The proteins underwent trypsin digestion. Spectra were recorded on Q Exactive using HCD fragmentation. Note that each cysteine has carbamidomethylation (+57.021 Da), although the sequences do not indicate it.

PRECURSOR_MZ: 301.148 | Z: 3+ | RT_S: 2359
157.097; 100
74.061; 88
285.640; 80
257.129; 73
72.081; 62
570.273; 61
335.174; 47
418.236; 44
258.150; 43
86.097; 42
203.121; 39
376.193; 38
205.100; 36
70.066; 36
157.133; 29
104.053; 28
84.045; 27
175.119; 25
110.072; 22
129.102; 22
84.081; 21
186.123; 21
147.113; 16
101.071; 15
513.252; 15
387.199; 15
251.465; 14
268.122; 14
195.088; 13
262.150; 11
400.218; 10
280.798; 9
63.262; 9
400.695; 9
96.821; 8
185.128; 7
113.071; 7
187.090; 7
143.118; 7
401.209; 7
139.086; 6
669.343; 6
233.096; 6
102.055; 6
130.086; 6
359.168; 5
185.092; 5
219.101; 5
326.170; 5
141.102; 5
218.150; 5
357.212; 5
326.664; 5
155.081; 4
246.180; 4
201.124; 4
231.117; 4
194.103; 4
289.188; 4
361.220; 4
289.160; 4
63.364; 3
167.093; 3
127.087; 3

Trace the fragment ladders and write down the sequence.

A precursor at m/z 301.148 with charge 3+ means a neutral mass of 900.422 Da.

Start at 19.018 (water plus a proton) and follow the y series from the C-terminus:
y1 175.119: +156.101 = R
y2 262.150: +87.031 = S
y3 376.193: +114.043 = N
y4 513.252: +137.059 = H
y5 570.273: +57.021 = G
y6 669.343: +99.070 = V
What remains between the final y ion and the whole peptide (MH+)? 232.09 = a gap that could be M + T

What the steps support is (232.09 Da)VGHNSR; they leave the rest open.

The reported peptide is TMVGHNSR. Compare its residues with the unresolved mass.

TM accounts for the 232.09 gap (calc. 232.088).
The peptide's calculated mass is 900.424 Da.

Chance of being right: 99%
Ions assigned: {"175.119": "y1", "262.150": "y2", "376.193": "y3", "513.252": "y4", "257.129": "y4(2+)", "570.273": "y5", "285.640": "y5(2+)", "669.343": "y6", "335.174": "y6(2+)", "400.695": "y7(2+)", "233.096": "b2", "359.168": "y3-17", "326.170": "y6-18(2+)", "326.664": "y6-17(2+)", "74.061": "a1", "205.100": "a2", "129.102": "int(VG-28)", "157.097": "int(VG)", "167.093": "int(GH-28)", "195.088": "int(GH)", "203.121": "int(MV-28)", "231.117": "int(MV)", "72.081": "immonium V", "104.053": "immonium M", "110.072": "immonium H"}